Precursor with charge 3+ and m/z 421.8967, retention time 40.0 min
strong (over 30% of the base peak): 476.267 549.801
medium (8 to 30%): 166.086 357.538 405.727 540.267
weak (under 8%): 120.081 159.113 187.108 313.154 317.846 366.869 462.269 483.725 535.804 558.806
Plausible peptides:
#1 RYRPQHIFF (probable)
Mods: none
Formula: C61H86N18O12
Mass error: +0.8 ppm
Explained intensity: 69%
Bond coverage: 3 of 8
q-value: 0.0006
Species: Homo sapiens
Neutral mass: 1262.668 Da
What each peak is: 120.08: imm. F, 166.09: y1, 313.15: y2, 476.27: b3, 549.80: b8++

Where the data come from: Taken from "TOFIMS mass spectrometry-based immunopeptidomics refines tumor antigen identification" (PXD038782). Source species: Homo sapiens. No protease step here; the peptides were measured undigested. Tandem mass spectra were obtained by CID.